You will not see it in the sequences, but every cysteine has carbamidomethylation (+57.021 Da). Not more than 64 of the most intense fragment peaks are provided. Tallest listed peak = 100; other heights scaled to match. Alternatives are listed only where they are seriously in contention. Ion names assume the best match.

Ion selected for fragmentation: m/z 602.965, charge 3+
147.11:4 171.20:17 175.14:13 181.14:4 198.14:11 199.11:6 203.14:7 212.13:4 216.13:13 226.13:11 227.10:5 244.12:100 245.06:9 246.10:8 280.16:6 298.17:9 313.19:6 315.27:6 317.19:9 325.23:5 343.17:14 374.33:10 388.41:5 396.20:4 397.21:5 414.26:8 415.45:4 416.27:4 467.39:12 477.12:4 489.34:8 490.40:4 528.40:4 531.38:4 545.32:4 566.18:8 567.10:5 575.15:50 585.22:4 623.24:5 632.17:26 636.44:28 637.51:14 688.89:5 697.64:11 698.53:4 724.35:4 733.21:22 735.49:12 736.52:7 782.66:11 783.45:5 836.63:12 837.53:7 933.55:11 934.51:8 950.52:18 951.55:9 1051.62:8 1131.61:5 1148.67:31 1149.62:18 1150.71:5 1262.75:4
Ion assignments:
| m/z | ion |
|---|---|
| 175.14 | y1 |
| 216.13 | a2 |
| 226.13 | b2-18 |
| 244.12 | b2 |
| 315.27 | a3 |
| 325.23 | b3-18 |
| 343.17 | b3 |
| 374.33 | y3 |
| 396.20 | b4-18 |
| 397.21 | b4-17 |
| 414.26 | b4 |
| 489.34 | y4 |
| 490.40 | y4 M+1 |
| 545.32 | b5 |
| 575.15 | y10^2+ |
| 632.17 | y11^2+ |
| 636.44 | y5 |
| 637.51 | y5 M+1 |
| 697.64 | y12^2+ |
| 733.21 | y13^2+ |
| 735.49 | y6 |
| 736.52 | y6 M+1 |
| 782.66 | y14^2+ |
| 836.63 | y7 |
| 837.53 | y7 M+1 |
| 933.55 | y8-17 |
| 934.51 | y8-17 M+1 |
| 950.52 | y8 |
| 951.55 | y8 M+1 |
| 1051.62 | y9 |
| 1131.61 | y10-17 |
| 1148.67 | y10 |
| 1149.62 | y10 M+1 |
| 1262.75 | y11 |
Plausible peptides:
  NQ[Deamidated]VAMNPTNTVFDAKR, probability 45%
  N[Deamidated]QVAMNPTNTVFDAKR, probability 45%
Species: Homo sapiens | Precursor neutral mass: 1805.873 Da

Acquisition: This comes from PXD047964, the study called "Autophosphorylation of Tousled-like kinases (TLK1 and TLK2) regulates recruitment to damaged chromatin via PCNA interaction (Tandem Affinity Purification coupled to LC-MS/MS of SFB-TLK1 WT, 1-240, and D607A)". The sample under study is from Homo sapiens. Sample conditions: strain: HEK293T; material: cells; treatment: tandem affinity purification with SFB-TLK1 bait; extract: streptavidin and S-protein affinity purified complexes. Digestion enzyme: trypsin. Source instrument: Orbitrap Fusion Lumos. Fragment masses are of low resolution, good to about 0.5 m/z.